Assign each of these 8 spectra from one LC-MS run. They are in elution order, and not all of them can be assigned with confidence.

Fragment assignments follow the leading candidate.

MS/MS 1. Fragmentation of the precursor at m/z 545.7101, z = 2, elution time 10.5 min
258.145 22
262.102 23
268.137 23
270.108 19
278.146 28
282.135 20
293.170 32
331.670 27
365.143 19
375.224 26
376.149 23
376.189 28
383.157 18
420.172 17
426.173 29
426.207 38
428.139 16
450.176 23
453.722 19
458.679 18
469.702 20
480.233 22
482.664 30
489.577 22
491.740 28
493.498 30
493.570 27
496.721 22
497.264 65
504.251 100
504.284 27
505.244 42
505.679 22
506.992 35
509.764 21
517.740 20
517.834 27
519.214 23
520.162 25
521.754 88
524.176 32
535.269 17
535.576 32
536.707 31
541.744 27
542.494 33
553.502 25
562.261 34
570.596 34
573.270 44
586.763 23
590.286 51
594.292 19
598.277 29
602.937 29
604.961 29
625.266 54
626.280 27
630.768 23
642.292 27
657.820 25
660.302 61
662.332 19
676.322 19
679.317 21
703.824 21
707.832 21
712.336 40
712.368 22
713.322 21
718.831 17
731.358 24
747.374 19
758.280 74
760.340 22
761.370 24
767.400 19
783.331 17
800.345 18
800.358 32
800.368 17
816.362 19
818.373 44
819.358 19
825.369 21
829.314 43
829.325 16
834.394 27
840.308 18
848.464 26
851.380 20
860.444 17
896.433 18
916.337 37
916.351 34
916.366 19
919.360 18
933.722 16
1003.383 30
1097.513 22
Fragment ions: 262.102 -> b3; 420.172 -> b5; 458.679 -> y8++; 496.721 -> precursor-H3PO4++; 504.251 -> y4; 536.707 -> precursor-H2O++; 573.270 -> y5-H3PO4; 660.302 -> y6-H3PO4; 758.280 -> y6; 818.373 -> y8-H3PO4; 829.314 -> y7; 916.351 -> y8; 1003.383 -> y9
Peptide matches:
  SSSASS[Phospho]PEMK [0.98]
Modified residues: phosphorylation on S6 | Elemental formula: C39H68N11O21PS | Precursor error: +0.6 ppm | Share of listed intensity explained: 19% | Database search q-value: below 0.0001 | From protein: Serine/arginine repetitive matrix protein 2 (SRRM2, Q9UQ35)

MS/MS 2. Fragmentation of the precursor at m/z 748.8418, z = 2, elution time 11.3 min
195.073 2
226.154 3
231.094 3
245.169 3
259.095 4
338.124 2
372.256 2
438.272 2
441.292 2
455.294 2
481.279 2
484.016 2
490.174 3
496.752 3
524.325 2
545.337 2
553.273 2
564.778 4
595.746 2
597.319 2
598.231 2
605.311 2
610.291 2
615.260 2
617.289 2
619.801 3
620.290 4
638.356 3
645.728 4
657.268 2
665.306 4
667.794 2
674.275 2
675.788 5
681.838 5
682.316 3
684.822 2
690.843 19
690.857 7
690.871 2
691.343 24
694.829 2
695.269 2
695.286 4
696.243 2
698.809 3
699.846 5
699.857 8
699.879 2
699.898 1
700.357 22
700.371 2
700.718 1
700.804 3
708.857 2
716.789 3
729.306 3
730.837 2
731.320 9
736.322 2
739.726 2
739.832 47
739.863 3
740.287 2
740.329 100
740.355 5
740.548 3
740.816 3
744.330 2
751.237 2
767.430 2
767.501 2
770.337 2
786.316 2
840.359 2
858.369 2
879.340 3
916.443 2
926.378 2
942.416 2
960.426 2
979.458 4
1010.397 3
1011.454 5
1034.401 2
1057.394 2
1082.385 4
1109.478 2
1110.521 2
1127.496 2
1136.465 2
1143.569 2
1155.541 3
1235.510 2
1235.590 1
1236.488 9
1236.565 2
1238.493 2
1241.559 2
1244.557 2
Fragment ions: 231.094 -> a2; 259.095 -> b2; 372.256 -> y3; 455.294 -> y4-H3PO4; 553.273 -> y4; 598.231 -> b5-NH3; 615.260 -> b5; 619.801 -> y10++; 675.788 -> b11++; 699.846 -> precursor-H3PO4++; 729.306 -> b6; 739.832 -> precursor-H2O++; 740.329 -> precursor-NH3++; 926.378 -> b8-H2O; 1011.454 -> y8
Peptide matches:
  EELNENQST[Phospho]PKK [0.85]
  EELNENQS[Phospho]TPKK [0.05]
Localization is not certain.
Modified residues: phosphorylation on T9 | Elemental formula: C58H98N17O27P | Precursor error: +9.0 ppm | Share of listed intensity explained: 40% | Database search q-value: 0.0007 | From protein: Serine/threonine-protein kinase TAO1 (TAOK1, Q7L7X3)

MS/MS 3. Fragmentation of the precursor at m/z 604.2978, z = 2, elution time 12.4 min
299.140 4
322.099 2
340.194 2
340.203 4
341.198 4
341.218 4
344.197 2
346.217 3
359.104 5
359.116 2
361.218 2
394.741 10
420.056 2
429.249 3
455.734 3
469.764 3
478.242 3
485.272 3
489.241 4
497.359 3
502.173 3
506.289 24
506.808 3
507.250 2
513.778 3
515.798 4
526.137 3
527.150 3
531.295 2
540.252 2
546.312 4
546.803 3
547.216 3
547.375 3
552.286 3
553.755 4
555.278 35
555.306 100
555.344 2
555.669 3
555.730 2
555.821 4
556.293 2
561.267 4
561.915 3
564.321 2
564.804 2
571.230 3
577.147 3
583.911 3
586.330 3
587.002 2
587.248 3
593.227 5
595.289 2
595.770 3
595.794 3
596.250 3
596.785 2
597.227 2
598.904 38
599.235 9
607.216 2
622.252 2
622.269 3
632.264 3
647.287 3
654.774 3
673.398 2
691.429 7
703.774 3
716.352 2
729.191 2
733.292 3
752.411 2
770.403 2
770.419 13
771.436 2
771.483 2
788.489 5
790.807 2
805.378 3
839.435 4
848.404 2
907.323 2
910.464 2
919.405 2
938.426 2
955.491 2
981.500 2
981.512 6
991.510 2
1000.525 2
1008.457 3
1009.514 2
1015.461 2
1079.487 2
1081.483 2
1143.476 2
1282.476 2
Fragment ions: 340.194 -> b4-H3PO4; 344.197 -> y3-NH3; 361.218 -> y3; 455.734 -> y9-H3PO4++; 540.252 -> y10++; 555.306 -> precursor-H3PO4++; 586.330 -> y5; 595.289 -> precursor-H2O++; 595.770 -> precursor-NH3++; 622.252 -> b6; 752.411 -> y7-H2O; 770.419 -> y7; 839.435 -> y8-H3PO4; 910.464 -> y9-H3PO4; 919.405 -> y8-H2O; 981.512 -> y10-H3PO4; 1008.457 -> y9; 1015.461 -> b10-H2O; 1079.487 -> y10
Peptide matches:
  KAAS[Phospho]PSPQSVR [0.99]
Modified residues: phosphorylation on S4 | Elemental formula: C47H83N16O19P | Precursor error: +4.3 ppm | Share of listed intensity explained: 33% | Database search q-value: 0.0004 | From protein: Serine/arginine repetitive matrix protein 1 (SRRM1, Q8IYB3)

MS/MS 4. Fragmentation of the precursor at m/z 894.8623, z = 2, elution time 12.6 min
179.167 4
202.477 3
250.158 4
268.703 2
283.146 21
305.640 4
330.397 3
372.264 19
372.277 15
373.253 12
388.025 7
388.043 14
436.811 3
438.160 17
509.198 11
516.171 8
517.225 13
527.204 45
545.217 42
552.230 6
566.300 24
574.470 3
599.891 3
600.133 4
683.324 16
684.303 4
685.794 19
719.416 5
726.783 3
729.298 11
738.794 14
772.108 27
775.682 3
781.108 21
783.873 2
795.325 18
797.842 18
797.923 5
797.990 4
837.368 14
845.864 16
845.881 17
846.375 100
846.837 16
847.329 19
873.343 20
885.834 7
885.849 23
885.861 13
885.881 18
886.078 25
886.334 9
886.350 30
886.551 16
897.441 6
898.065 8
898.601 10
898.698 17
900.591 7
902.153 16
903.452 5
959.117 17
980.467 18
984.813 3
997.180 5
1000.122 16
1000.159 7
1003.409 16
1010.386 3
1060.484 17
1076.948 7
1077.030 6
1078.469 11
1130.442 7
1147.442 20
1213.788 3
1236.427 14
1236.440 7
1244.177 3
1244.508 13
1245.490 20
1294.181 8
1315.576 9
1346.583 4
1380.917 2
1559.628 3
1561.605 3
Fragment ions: 372.264 -> y3; 517.225 -> a6; 527.204 -> b6-H2O; 545.217 -> b6; 729.298 -> b8; 845.864 -> precursor-H3PO4++; 885.849 -> precursor-H2O++; 886.350 -> precursor-NH3++; 1147.442 -> y9; 1236.440 -> b12; 1244.508 -> y10
Peptide matches:
  AEDGATPSPS[Phospho]NET[Phospho]PKK [0.65]
  AEDGATPS[Phospho]PSNET[Phospho]PKK [0.20]
Localization is not certain.
From protein: Myristoylated alanine-rich C-kinase substrate (MARCKS, P29966)

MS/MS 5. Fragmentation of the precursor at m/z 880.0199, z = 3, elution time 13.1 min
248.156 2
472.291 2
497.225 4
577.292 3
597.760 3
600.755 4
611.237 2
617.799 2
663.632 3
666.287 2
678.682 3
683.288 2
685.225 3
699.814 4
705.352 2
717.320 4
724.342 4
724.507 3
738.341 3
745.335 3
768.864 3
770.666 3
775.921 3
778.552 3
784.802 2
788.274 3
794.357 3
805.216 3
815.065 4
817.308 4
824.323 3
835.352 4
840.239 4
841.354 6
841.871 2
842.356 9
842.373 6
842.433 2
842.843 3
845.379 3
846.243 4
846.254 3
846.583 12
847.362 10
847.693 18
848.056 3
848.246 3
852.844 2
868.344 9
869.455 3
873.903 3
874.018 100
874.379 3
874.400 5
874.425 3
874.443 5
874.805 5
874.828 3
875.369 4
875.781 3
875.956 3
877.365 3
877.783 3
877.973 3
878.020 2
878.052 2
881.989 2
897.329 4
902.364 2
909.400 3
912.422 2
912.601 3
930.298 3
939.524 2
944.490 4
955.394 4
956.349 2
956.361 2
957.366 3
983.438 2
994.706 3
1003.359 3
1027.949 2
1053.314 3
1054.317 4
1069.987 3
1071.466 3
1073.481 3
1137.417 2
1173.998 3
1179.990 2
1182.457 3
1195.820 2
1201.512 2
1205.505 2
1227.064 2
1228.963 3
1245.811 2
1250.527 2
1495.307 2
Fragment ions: 248.156 -> y2; 600.755 -> y10++; 705.352 -> y6; 824.323 -> b7-NH3; 847.362 -> precursor-H3PO4+++; 847.693 -> precursor-H3PO4+++ M+1; 874.018 -> precursor-H2O+++; 956.361 -> b8; 957.366 -> b8 M+1; 1027.949 -> y17++; 1071.466 -> y9; 1137.417 -> b19-H2O++
Peptide matches:
  ETS[Phospho]VSKEDTDHEEKAS[Phospho]NEDVTK [0.35]
  ETSVS[Phospho]KEDTDHEEKAS[Phospho]NEDVTK [0.30]
  ET[Phospho]SVSKEDTDHEEKAS[Phospho]NEDVTK [0.15]
Localization is not certain.

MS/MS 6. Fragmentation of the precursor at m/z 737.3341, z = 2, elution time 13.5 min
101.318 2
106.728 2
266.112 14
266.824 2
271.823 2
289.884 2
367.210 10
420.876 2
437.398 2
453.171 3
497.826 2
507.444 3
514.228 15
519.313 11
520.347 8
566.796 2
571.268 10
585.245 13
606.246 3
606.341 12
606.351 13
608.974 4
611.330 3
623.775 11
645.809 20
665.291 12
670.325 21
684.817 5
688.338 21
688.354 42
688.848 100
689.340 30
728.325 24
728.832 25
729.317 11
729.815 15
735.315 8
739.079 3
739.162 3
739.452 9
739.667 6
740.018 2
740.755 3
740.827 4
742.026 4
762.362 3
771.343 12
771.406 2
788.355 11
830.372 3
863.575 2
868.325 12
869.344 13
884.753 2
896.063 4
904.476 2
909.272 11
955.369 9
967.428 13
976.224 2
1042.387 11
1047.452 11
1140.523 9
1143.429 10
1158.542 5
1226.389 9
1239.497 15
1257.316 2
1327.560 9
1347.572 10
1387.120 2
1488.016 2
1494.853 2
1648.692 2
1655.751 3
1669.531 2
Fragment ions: 367.210 -> b3-NH3; 519.313 -> y5; 606.341 -> y6; 623.775 -> y11++; 688.338 -> precursor-H3PO4++; 728.325 -> precursor-H2O++; 728.832 -> precursor-NH3++; 868.325 -> b7; 955.369 -> b8; 1042.387 -> b9; 1143.429 -> b10; 1158.542 -> b11-H3PO4; 1239.497 -> b11-NH3; 1327.560 -> b12
Peptide matches:
  LNRS[Phospho]DSDSSTLAK [0.55]
  LNRSDS[Phospho]DSSTLAK [0.40]
Localization is not certain.
From protein: Protein WWC2 (WWC2, Q6AWC2)

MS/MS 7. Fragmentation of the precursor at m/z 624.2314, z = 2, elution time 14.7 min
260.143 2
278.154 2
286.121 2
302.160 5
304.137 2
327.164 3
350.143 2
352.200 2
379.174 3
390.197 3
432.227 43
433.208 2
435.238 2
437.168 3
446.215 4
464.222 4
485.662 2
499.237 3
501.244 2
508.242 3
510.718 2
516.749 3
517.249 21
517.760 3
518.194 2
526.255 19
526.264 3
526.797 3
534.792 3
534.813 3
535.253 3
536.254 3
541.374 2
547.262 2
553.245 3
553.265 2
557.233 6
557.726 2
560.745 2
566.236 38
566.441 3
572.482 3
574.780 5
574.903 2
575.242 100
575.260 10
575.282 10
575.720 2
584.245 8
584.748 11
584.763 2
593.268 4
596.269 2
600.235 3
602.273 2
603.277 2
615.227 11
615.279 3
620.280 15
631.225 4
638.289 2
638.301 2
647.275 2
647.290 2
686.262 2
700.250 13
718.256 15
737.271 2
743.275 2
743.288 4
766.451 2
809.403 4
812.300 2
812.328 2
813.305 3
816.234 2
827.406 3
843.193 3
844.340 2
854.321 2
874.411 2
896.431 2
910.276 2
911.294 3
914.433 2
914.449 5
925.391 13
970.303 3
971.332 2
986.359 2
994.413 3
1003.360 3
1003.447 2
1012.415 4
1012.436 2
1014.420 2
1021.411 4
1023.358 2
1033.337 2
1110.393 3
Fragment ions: 260.143 -> y2-H2O; 278.154 -> y2; 286.121 -> int PGM; 432.227 -> y4; 464.222 -> b5-H3PO4; 485.662 -> b9++; 501.244 -> y5-H3PO4; 575.242 -> precursor-H3PO4++; 615.227 -> precursor-H2O++; 631.225 -> b6-H2O; 686.262 -> y6; 718.256 -> b7-H3PO4; 743.275 -> y7; 812.300 -> y8-H3PO4; 816.234 -> b7; 910.276 -> y8; 925.391 -> y9-H3PO4; 970.303 -> b9; 1003.360 -> b10-H3PO4; 1012.415 -> y10-H3PO4; 1023.358 -> y9; 1110.393 -> y10
Peptide matches:
  HSLS[Phospho]GSS[Phospho]PGMK [0.80]
  HSLS[Phospho]GS[Phospho]SPGMK [0.15]
Localization is not certain.
From protein: Serine/arginine repetitive matrix protein 2 (SRRM2, Q9UQ35)

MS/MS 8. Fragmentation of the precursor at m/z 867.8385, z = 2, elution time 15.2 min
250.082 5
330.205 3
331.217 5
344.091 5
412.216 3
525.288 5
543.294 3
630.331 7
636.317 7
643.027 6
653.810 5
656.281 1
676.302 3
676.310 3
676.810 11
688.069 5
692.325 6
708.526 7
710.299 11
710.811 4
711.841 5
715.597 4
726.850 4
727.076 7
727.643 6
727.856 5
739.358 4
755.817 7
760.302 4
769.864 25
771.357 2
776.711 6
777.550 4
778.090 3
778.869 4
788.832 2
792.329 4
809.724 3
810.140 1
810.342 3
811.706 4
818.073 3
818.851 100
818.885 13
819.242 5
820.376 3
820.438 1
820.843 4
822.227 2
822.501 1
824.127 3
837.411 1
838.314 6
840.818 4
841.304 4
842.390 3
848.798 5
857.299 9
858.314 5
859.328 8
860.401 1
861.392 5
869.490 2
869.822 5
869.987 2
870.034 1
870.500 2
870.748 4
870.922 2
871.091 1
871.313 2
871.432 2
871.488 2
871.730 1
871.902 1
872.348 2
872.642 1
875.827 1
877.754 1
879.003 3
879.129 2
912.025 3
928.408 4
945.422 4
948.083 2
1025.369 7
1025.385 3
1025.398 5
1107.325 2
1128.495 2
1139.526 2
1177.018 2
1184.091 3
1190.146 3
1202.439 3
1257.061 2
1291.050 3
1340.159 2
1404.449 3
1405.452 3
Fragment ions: 331.217 -> y2; 525.288 -> y4-H2O; 543.294 -> y4; 656.281 -> b6-H3PO4; 676.302 -> y10++; 710.299 -> y5; 710.811 -> y11-H3PO4++; 818.851 -> precursor-H3PO4++; 859.328 -> precursor-NH3++; 1025.369 -> b8; 1404.449 -> b11; 1405.452 -> b11 M+1
Peptide matches:
  SES[Phospho]PC[Carbamidomethyl]LRDS[Phospho]PDRR [0.80]
  S[Phospho]ESPC[Carbamidomethyl]LRDS[Phospho]PDRR [0.15]
Localization is not certain.
From protein: DNA-binding protein SATB2 (SATB2, Q9UPW6)

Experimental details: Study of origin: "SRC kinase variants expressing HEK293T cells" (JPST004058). Sample: Homo sapiens. Conditions of this sample: strain: HEK293T; material: cell lysate; extract: TiO2 phosphopeptide enrichment. Enzyme: trypsin.